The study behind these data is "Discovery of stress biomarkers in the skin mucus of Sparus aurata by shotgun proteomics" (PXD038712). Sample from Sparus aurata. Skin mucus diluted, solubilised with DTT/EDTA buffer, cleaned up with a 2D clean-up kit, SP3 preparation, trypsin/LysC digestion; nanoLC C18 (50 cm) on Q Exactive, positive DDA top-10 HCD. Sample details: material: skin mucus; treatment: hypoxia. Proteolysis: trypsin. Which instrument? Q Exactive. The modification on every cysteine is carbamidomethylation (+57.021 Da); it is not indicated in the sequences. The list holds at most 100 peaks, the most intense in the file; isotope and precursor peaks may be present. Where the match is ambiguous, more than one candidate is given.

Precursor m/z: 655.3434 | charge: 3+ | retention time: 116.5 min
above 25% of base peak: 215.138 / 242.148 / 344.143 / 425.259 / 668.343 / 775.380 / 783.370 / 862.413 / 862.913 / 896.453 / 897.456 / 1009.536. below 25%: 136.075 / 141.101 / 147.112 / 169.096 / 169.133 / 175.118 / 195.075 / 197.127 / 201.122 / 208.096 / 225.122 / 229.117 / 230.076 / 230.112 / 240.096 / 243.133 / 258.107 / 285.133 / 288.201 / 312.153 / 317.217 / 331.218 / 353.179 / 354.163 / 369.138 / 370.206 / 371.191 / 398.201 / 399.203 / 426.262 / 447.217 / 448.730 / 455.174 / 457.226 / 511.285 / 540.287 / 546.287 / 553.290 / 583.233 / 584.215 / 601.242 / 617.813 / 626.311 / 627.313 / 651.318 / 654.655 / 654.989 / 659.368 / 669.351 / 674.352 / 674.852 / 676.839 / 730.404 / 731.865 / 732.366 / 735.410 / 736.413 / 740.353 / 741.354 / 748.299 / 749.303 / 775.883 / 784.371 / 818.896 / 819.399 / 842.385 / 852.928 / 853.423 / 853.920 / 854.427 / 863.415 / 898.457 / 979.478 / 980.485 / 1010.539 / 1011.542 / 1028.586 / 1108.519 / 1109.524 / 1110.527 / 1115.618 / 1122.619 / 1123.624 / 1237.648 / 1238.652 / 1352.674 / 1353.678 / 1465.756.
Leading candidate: LQQELDDLILDQDHLR, 99%
PTMs: none
Elemental formula: C84H138N24O30
Precursor error: +3.7 ppm
Matched intensity: 46%
Organism: Sparus aurata
Precursor neutral mass: 1963.008 Da
Labelled peaks:
896.453,y7
783.370,y6
897.456,y7 M+1
1009.536,y8
668.343,y5
242.148,b2
425.259,y3
344.143,int LDD
225.122,b2-NH3
784.371,y6 M+1
175.118,y1
1010.539,y8 M+1
853.423,y14-NH3++
898.457,y7 M+2
1352.674,y11
448.730,y7++
669.351,y5 M+1
1122.619,y9
853.920,y14-NH3++ M+1
457.226,int LDDL
852.928,y14-H2O++
540.287,y4
370.206,b3
288.201,y2
842.385,b7
1237.648,y10
651.318,y5-NH3
1353.678,y11 M+1
1011.542,y8 M+2
1465.756,y12
1123.624,y9 M+1
353.179,b3-NH3
426.262,y3 M+1
676.839,y11++
1238.652,y10 M+1
371.191,int QEL
854.427,y14-NH3++ M+2